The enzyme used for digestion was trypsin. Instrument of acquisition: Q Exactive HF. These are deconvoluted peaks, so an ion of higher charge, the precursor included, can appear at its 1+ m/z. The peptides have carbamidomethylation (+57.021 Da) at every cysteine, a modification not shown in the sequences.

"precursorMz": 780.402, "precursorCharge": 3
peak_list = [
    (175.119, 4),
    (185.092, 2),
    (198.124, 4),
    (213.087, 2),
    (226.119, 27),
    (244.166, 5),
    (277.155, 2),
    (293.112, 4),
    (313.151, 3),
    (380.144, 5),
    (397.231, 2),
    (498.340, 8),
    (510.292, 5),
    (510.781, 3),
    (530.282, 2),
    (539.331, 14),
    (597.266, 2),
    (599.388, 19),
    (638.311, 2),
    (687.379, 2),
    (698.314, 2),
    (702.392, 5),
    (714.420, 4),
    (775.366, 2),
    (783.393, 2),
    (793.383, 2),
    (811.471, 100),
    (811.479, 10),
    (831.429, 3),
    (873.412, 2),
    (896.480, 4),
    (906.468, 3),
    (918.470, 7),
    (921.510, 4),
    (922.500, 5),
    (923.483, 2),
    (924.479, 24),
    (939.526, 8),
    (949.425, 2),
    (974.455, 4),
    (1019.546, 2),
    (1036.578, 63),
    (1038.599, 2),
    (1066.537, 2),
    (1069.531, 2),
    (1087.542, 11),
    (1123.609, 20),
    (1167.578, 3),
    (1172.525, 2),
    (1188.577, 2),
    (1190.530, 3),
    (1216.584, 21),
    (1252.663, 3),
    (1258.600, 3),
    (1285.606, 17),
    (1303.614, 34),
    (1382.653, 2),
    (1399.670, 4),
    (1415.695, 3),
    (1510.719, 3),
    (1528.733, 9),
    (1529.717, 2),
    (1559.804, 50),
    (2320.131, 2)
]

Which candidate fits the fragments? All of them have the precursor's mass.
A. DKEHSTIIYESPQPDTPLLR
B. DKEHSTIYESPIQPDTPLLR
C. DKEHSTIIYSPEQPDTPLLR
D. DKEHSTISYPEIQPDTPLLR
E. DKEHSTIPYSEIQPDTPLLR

Answer A: DKEHSTIIYESPQPDTPLLR. Series b and y, matched ions: 16 for A, 11 for B, 13 for C, 9 for D and 9 for E.

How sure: high
Peak labels:
175.119 → y(1) +R
498.340 → y(4) +PLL
599.388 → y(5) +T
714.420 → y(6) +D
811.471 → y(7) +P
939.526 → y(8) +Q
1036.578 → y(9) +P
1123.609 → y(10) +S
1252.663 → y(11) +E
597.266 → b(5)
698.314 → b(6) +T
924.479 → b(8) +II
1087.542 → b(9) +Y
1216.584 → b(10) +E
1303.614 → b(11) +S
1528.733 → b(13) +PQ
397.231 → y(7)-H2O²⁺
921.510 → y(8)-H2O
922.500 → y(8)-NH3
1019.546 → y(9)-NH3
226.119 → b(2)-H2O
793.383 → b(7)-H2O
906.468 → b(8)-H2O
1069.531 → b(9)-H2O
1285.606 → b(11)-H2O
1382.653 → b(12)-H2O
1510.719 → b(13)-H2O
896.480 → a(8)
185.092 → SP internal
213.087 → PD internal
277.155 → IY internal
293.112 → YE internal
313.151 → SPQ internal
380.144 → YES internal